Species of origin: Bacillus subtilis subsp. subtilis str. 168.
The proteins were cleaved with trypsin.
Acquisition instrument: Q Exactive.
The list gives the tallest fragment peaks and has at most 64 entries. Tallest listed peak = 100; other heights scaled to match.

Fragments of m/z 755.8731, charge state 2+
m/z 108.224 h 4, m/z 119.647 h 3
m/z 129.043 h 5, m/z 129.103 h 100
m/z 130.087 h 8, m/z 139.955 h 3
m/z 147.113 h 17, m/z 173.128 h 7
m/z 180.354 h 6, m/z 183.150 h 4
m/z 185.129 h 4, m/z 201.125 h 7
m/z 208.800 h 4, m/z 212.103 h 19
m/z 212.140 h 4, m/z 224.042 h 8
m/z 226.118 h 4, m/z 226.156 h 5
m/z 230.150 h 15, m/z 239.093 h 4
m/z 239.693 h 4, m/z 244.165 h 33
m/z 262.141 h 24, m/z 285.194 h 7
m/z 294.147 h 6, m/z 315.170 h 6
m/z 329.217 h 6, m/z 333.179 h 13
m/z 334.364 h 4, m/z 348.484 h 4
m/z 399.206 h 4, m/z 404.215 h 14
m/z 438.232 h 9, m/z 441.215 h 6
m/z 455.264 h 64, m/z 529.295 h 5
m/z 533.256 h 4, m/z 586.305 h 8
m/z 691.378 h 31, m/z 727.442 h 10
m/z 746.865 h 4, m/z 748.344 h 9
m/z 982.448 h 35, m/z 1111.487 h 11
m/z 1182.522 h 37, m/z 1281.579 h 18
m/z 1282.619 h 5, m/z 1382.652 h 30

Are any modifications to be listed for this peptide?
No modification to report.

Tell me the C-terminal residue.
Lysine (K)

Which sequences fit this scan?
KTVAESFSQEAADK
Assignment confidence: confident
Alternatives: none close

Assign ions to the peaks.
129.103 [y(1)-H2O+], 1182.522 [y(11)+], 982.448 [y(9)+], 1382.652 [y(13)+], 262.141 [y(2)+], 1281.579 [y(12)+], 147.113 [y(1)+], 230.150 [b(2)+], 404.215 [y(4)+], 333.179 [y(3)+], 1111.487 [y(10)+], 748.344 [y(7)+], 130.087 [y(1)-NH3+], 201.125 [internal TV], 173.128 [internal TV-CO], 315.170 [y(3)-H2O+], 329.217 [b(3)+], 529.295 [b(5)+], 746.865 [p-H2O++], 212.140 [b(2)-H2O+], 533.256 [y(5)+]

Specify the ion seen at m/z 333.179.
The signal at m/z 333.179 corresponds to y(3)+, namely the last 3 residues (ADK), charge 1+.